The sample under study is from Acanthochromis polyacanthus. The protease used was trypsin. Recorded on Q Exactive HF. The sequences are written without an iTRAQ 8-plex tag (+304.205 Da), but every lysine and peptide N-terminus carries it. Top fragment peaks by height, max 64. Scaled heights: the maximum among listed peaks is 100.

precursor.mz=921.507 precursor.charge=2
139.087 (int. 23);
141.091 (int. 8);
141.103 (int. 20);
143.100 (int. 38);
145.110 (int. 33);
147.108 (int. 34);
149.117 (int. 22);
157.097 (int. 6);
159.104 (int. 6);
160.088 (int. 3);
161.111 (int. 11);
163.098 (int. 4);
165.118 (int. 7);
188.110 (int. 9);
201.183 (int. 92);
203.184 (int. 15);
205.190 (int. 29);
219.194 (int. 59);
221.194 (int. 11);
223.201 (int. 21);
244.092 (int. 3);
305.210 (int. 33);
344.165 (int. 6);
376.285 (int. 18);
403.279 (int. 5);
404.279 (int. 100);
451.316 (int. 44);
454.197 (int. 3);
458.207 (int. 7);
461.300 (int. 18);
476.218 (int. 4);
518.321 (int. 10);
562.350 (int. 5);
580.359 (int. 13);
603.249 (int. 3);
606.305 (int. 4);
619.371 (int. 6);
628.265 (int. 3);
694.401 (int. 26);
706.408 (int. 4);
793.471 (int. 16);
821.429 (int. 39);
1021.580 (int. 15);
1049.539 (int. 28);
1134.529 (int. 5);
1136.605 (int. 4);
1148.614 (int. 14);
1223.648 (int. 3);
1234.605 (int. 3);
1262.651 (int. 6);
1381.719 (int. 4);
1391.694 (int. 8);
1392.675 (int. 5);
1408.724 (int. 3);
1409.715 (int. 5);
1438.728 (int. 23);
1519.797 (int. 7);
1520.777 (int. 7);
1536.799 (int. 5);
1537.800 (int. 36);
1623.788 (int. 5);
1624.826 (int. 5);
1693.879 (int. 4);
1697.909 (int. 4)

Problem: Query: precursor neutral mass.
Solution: Neutral mass: 1840.999 Da; formula: (m/z − 1.00728) × 2.

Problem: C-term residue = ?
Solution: K, that is, lysine.

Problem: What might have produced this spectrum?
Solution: VGGTSDVEVNEK
Assignment confidence: confident, 99%
Close rivals: none

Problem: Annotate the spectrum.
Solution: y1 at 451.316, y2 at 580.359, y3 at 694.401, y4 at 793.471, y6 at 1021.580, y7 at 1136.605, y8 at 1223.648, y10 at 1381.719, y11 at 1438.728, b1 at 404.279, b2 at 461.300, b3 at 518.321, b4 at 619.371, b5 at 706.408, b6 at 821.429, b8 at 1049.539, b9 at 1148.614, b10 at 1262.651, b11 at 1391.694, y2-H2O at 562.350, a1 at 376.285, cleaved tag at 305.210

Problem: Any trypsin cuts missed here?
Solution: No site was missed.

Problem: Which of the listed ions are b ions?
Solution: b1, b2, b3, b4, b5, b6, b8, b9, b10 and b11.

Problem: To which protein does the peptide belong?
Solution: 60 kDa heat shock protein, mitochondrial (A0A3Q1GLF2), residues 440 to 451; number of other genes with the same peptide: 3.